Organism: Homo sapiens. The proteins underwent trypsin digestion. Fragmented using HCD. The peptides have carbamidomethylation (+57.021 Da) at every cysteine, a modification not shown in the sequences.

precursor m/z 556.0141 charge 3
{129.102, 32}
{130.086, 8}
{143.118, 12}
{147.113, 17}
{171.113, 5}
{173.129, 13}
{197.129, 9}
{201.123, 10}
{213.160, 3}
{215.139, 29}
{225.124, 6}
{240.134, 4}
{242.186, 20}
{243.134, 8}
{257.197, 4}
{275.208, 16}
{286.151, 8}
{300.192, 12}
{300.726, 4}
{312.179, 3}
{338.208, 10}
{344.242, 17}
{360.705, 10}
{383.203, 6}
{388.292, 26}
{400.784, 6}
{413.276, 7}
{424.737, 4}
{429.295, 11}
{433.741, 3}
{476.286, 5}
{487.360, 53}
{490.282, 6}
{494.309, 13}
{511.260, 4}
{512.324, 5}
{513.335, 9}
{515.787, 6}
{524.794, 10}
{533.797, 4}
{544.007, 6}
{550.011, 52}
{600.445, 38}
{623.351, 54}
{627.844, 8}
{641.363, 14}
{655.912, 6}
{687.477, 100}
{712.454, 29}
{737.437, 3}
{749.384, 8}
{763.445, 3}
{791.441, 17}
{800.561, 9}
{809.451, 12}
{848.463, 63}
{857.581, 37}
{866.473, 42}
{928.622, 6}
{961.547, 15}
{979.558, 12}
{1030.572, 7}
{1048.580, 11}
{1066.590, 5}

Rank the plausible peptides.
ELLREPAGLSLVLKK, probability 0.99

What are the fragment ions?
147.113 y1
275.208 y2
388.292 y3
487.360 y4
600.445 y5
300.726 y5++
687.477 y6
344.242 y6++
800.561 y7
400.784 y7++
857.581 y8
429.295 y8++
928.622 y9
513.335 y10++
655.912 y12++
712.454 y13++
243.134 b2
512.324 b4
641.363 b5
809.451 b7
866.473 b8
433.741 b8++
979.558 b9
490.282 b9++
1066.590 b10
533.797 b10++
129.102 y1-H2O
130.086 y1-NH3
257.197 y2-H2O
225.124 b2-H2O
338.208 b3-H2O
494.309 b4-H2O
623.351 b5-H2O
312.179 b5-H2O++
360.705 b6-H2O++
791.441 b7-H2O
848.463 b8-H2O
424.737 b8-H2O++
961.547 b9-H2O
1048.580 b10-H2O
524.794 b10-H2O++
215.139 a2
550.011 prec-H2O+++
143.118 int. GL-CO
171.113 int. GL
173.129 int. LS-CO
201.123 int. LS
213.160 int. LV
242.186 int. LK
286.151 int. RE
300.192 int. SLV
383.203 int. REP
413.276 int. LSLV